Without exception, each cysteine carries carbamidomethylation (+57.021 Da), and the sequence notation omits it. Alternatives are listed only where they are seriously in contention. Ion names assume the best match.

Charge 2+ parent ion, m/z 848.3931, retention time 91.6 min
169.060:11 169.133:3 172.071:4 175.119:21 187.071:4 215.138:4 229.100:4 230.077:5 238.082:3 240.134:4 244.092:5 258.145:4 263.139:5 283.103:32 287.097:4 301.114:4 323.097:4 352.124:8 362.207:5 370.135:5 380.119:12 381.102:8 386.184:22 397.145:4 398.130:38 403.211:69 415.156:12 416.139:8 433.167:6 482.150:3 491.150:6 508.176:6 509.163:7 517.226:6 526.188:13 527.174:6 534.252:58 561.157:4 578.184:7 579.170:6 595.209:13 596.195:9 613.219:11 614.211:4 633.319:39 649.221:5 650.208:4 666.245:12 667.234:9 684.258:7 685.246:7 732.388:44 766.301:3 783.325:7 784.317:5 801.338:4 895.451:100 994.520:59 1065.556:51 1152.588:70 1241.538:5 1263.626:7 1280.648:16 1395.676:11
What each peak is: b2-H2O at 169.06; internal-GN at 172.07; y1 at 175.12; b2 at 187.07; internal-MP at 229.10; internal-ND at 230.08; internal-SAV-H2O at 240.13; internal-DQ at 244.09; internal-SAV at 258.15; internal-VY at 263.14; b3-H2O at 283.10; internal-GND at 287.10; b3 at 301.11; internal-VYV at 362.21; y3-NH3 at 386.18; b4-H2O at 398.13; y3 at 403.21; internal-GNDQ at 415.16; b4 at 416.14; y4-NH3 at 517.23; b5-H2O at 526.19; b5-NH3 at 527.17; y4 at 534.25; b6-H2O at 613.22; y5 at 633.32; b7-H2O at 684.26; b7-NH3 at 685.25; y6 at 732.39; b8-H2O at 783.33; b8 at 801.34; y7 at 895.45; y8 at 994.52; y9 at 1065.56; y10 at 1152.59; y11-NH3 at 1263.63; y11 at 1280.65; y12 at 1395.68
Top candidate: EGNDQSAVYVVMPMR
Certainty: confident
Modified residues: none
Molecular formula: C71H114N20O24S2
Calculated monoisotopic mass: 1694.7756 Da
Cleavages seen: 12 of 14
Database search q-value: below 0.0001
Species: Ruegeria pomeroyi

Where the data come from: Species listed for the study: Alteromonas macleodii and Ruegeria pomeroyi DSS-3. Recorded for this sample: strain: DSS-3; material: cells; medium: acetate. Proteins were digested with trypsin. Instrument of acquisition: Orbitrap Fusion.